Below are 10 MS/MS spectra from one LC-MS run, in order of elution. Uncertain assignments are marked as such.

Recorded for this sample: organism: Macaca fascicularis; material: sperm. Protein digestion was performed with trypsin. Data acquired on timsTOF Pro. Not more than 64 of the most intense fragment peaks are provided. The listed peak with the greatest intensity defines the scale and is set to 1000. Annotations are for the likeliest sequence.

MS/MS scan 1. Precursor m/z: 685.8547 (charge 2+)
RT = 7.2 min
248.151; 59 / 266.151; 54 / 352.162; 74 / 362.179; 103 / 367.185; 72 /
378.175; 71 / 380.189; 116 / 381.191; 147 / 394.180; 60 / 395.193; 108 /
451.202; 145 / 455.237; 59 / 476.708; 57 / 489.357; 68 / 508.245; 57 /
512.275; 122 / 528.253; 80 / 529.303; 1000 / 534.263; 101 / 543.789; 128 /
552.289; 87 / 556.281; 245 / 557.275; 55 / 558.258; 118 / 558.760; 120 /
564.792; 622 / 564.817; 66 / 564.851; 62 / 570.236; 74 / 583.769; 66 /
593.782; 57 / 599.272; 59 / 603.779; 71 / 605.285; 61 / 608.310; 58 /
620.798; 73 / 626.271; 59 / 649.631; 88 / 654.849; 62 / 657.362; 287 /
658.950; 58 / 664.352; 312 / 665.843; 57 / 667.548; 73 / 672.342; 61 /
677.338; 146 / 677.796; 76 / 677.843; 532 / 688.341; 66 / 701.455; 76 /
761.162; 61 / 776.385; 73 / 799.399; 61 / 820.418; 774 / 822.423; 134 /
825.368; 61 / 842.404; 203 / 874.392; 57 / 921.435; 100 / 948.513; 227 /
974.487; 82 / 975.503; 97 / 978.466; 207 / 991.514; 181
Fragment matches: nothing assigned
Ranking: unidentified

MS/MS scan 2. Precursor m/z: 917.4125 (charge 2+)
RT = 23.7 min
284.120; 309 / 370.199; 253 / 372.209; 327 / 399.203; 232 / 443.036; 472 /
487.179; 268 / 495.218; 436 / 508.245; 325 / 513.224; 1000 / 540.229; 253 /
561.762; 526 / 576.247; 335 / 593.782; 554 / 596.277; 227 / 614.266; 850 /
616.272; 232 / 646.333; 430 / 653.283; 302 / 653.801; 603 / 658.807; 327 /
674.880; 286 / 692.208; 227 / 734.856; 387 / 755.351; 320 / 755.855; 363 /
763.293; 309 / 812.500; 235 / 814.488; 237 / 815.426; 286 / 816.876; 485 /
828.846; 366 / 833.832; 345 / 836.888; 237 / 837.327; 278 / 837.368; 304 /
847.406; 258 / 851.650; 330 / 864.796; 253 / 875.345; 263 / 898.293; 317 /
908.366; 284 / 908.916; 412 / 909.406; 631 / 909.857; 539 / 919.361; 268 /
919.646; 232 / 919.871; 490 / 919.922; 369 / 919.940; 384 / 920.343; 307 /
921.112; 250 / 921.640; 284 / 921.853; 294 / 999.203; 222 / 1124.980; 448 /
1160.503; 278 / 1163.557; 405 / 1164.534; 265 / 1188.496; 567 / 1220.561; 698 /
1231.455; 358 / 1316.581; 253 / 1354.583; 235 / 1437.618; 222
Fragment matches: [(646.333, "y5"), (1163.557, "y9"), (1220.561, "y10"), (816.876, "y14(2+)"), (513.224, "b6"), (614.266, "b7"), (1188.496, "b12"), (1316.581, "b13"), (372.209, "y3-17"), (836.888, "y15-17(2+)"), (495.218, "b6-18"), (596.277, "b7-18"), (653.283, "b8-18"), (1160.503, "a12"), (908.916, "parent-17(2+)"), (284.120, "int. GPE")]
Ranking: {"SGGPVDTGPEYQQELEK": "65%", "another sequence or form": "35%"}

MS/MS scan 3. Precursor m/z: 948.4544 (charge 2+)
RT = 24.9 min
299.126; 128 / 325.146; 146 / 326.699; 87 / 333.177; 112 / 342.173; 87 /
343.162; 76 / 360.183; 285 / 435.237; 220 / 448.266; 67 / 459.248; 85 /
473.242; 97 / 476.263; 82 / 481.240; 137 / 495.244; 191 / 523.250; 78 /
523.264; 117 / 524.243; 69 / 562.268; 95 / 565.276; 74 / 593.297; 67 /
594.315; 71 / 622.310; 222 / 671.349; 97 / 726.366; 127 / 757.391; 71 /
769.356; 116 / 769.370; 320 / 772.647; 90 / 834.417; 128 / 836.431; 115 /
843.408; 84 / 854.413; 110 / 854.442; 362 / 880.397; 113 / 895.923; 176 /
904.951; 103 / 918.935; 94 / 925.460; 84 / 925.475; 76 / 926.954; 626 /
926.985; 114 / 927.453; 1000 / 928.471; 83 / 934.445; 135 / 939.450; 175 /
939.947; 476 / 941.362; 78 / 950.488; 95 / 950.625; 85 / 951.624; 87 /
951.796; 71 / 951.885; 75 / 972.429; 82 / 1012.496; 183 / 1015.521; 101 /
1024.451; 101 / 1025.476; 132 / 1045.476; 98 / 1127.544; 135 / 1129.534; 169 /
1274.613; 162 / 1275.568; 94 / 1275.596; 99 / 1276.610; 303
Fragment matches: nothing assigned
Ranking: not identified

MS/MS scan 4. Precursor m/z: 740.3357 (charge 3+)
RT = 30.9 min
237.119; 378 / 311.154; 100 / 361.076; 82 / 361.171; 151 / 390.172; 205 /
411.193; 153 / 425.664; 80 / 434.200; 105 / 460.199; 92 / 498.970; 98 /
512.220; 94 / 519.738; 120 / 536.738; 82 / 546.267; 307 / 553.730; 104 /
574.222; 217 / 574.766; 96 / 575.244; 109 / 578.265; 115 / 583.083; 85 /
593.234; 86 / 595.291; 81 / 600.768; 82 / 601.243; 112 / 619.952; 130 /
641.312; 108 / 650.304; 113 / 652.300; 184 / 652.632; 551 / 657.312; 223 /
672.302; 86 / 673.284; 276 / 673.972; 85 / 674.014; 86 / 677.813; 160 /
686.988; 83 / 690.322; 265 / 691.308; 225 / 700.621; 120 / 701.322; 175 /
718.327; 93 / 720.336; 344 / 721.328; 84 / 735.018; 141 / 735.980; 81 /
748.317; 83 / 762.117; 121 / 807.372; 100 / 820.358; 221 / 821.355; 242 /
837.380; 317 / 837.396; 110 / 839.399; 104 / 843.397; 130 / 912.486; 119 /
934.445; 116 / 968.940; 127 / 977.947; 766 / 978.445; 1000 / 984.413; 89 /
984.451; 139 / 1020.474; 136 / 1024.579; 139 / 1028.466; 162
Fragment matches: [(390.172, "y3"), (690.322, "y6"), (837.396, "y7"), (574.766, "y10(2+)"), (619.952, "y19(3+)"), (977.947, "y20(2+)"), (652.300, "y20(3+)"), (1028.466, "y21(2+)"), (984.451, "b11"), (600.768, "b13(2+)"), (574.222, "y5-17"), (672.302, "y6-18"), (673.284, "y6-17"), (820.358, "y7-17"), (968.940, "y20-18(2+)"), (237.119, "a2"), (978.445, "y20(2+) iso1")]
Ranking: {"YTPSGHAGAAASES[-18.0106]LFVSNHAY": "20%", "YTPSGHAGAAASE[-18.0106]SLFVSNHAY": "10%", "YTPSGHAGAAAS[-18.0106]ESLFVSNHAY": "5%", "another sequence or form": "65%"}

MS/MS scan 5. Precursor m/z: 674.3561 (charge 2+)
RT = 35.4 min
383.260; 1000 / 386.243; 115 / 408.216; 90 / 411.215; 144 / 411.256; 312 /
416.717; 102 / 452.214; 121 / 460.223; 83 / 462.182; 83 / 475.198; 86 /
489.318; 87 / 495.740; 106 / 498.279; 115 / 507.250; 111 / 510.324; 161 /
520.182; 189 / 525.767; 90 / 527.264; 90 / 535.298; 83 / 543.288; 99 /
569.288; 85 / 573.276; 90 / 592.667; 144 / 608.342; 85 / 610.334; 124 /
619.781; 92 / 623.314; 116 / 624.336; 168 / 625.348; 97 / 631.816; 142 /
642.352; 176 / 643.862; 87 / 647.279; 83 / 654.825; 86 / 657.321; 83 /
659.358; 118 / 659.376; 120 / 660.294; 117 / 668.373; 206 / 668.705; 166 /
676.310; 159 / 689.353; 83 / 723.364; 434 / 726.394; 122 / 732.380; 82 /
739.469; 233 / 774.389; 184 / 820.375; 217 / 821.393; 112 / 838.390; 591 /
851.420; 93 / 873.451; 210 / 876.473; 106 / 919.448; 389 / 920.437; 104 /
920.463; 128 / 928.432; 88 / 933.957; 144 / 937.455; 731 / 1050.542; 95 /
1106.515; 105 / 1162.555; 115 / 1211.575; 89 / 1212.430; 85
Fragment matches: [(452.214, "y4"), (723.364, "y7"), (838.390, "y8"), (937.455, "y9"), (1050.542, "y10"), (411.256, "b4"), (510.324, "b5"), (625.348, "b6"), (726.394, "b7"), (774.389, "y8-64"), (820.375, "y8-18"), (919.448, "y9-18"), (920.437, "y9-17"), (460.223, "y9-18(2+)"), (383.260, "a4")]
Ranking: {"T[-18.0106]LTIVDTGIGM[+15.9949]TK": "30%", "T[-18.0106]LTLVDTGIGM[+15.9949]TK": "30%", "TLT[-18.0106]IVDTGIGM[+15.9949]TK": "30%"}

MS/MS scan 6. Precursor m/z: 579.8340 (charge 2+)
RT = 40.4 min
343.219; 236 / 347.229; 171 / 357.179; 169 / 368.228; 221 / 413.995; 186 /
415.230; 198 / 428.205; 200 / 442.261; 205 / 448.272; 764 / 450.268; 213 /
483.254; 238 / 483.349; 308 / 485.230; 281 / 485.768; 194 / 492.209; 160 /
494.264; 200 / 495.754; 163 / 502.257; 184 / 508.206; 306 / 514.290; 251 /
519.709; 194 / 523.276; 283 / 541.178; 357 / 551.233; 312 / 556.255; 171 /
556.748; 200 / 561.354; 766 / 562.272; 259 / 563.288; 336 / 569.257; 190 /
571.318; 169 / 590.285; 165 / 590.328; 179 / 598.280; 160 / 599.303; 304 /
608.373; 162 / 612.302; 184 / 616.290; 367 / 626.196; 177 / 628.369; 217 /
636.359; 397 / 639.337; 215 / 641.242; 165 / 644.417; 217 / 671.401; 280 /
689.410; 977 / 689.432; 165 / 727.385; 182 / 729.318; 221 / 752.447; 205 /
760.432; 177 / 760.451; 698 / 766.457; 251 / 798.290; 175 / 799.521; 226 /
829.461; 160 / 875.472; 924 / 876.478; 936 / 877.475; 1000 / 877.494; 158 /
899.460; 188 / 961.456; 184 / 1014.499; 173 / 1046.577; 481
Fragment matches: [(347.229, "y3"), (448.272, "y4"), (561.354, "y5"), (689.410, "y6"), (760.451, "y7"), (875.472, "y8"), (671.401, "y6-18"), (514.290, "y10-18(2+)"), (571.318, "parent-17(2+)"), (876.478, "y8 iso1"), (877.475, "y8 iso2")]
Ranking: {"LGLN[+0.9840]AQITSIK": "99%"}
Formula: C51H91N13O17
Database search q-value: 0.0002

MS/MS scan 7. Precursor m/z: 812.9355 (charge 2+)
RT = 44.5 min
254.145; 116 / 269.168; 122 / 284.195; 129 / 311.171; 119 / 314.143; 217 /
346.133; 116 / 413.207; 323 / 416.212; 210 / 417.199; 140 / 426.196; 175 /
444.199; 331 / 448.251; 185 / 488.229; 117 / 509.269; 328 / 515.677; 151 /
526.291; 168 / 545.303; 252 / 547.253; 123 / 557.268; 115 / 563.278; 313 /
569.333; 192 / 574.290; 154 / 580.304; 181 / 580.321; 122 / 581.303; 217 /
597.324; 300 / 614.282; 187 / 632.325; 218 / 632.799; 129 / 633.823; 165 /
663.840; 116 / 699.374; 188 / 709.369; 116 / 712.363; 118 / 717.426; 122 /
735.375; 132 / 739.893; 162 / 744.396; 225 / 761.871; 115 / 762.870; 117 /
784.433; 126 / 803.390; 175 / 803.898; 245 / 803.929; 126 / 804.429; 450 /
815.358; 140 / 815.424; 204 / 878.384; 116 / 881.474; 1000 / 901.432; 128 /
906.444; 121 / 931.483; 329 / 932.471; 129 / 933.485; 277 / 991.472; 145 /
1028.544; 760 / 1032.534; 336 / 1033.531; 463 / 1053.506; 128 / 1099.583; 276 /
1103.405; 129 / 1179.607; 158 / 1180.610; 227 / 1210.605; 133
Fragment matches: [(784.433, "y7"), (881.474, "y8"), (1028.544, "y9"), (1099.583, "y10"), (284.195, "b3"), (526.291, "b5"), (597.324, "b6"), (744.396, "b7"), (739.893, "b14(2+)"), (580.321, "y5-18"), (581.303, "y5-17"), (1210.605, "y11-17"), (712.363, "y13-17(2+)"), (509.269, "b5-17"), (580.304, "b6-17"), (569.333, "a6"), (803.929, "parent-18(2+)"), (804.429, "parent-17(2+)"), (314.143, "int. NQA")]
Ranking: {"LAVNQAFPVSNTHVK": "90%"}
Formula: C73H117N21O21
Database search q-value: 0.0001

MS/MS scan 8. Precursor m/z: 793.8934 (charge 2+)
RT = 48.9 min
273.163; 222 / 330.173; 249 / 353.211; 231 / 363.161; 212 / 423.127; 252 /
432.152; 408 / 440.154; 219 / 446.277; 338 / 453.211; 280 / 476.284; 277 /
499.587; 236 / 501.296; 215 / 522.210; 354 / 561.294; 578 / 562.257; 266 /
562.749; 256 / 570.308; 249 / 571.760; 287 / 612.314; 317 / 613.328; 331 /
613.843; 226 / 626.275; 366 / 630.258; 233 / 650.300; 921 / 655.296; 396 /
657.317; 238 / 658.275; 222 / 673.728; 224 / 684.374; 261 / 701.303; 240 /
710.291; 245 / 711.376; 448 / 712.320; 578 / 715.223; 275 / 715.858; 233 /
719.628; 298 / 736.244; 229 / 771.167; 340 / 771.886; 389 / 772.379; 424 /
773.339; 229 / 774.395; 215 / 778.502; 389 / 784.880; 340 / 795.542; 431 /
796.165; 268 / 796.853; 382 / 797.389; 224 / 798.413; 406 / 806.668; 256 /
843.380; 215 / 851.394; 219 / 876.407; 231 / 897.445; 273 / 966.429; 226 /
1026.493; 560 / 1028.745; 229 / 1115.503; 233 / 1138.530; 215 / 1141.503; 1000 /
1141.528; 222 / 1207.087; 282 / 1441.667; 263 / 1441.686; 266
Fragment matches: [(446.277, "y3"), (561.294, "y4"), (612.314, "b5"), (711.376, "b6"), (897.445, "b7"), (1026.493, "b8"), (1141.528, "b9"), (562.257, "b9-18(2+)"), (562.749, "b9-17(2+)"), (655.296, "b10-18(2+)")]
Ranking: {"TQRPEVWEDWLK": "65%", "another sequence or form": "35%"}

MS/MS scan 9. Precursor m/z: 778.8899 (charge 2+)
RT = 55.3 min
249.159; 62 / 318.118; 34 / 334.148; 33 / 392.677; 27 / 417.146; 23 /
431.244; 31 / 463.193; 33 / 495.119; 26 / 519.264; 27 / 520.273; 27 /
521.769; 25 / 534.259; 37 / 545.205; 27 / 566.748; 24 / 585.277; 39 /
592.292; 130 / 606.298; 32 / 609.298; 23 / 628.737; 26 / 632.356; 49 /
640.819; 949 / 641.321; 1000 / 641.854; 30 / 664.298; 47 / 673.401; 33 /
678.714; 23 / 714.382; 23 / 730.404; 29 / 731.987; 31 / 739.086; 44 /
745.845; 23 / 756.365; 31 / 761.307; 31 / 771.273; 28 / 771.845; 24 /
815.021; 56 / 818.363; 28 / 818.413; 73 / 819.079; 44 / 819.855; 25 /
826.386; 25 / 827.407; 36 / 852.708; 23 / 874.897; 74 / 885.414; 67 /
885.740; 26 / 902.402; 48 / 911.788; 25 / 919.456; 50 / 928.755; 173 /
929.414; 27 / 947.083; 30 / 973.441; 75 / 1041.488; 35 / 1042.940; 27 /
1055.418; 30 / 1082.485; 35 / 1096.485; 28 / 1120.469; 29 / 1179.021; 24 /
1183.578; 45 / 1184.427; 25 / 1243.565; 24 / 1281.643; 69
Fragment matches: [(664.298, "y5"), (902.402, "y7"), (973.441, "y8"), (1183.578, "y10"), (592.292, "y10(2+)"), (640.819, "y11(2+)"), (249.159, "a2"), (641.321, "y11(2+) iso1")]
Ranking: {"YIPPLATHTIC[+57.0215]DR": "75%", "another sequence or form": "25%"}

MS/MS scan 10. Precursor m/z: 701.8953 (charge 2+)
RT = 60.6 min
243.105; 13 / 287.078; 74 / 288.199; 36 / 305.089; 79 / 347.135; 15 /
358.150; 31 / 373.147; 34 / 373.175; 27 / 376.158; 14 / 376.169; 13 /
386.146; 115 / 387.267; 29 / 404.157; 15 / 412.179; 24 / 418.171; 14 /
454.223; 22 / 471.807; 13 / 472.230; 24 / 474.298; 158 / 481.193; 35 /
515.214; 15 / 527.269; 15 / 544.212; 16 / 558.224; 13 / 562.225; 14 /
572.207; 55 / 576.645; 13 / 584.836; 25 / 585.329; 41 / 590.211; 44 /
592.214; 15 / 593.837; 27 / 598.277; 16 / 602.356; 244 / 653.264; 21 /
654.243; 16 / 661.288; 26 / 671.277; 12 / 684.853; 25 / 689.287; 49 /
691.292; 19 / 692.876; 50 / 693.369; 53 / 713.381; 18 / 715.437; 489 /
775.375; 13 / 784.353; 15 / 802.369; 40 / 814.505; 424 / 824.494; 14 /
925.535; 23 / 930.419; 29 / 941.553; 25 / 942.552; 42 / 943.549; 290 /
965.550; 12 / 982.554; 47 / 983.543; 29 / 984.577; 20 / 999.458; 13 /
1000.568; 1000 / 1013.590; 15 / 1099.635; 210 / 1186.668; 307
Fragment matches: [(288.199, "y2"), (387.267, "y3"), (474.298, "y4"), (602.356, "y5"), (715.437, "y6"), (814.505, "y7"), (943.549, "y8"), (1000.568, "y9"), (1099.635, "y10"), (1186.668, "y11"), (593.837, "y11(2+)"), (585.329, "y5-17"), (925.535, "y8-18"), (982.554, "y9-18"), (983.543, "y9-17"), (584.836, "y11-18(2+)")]
Ranking: {"GRSVGEVLQSVLR with an M+3 precursor": "90%"}
Formula: C59H106N20O19
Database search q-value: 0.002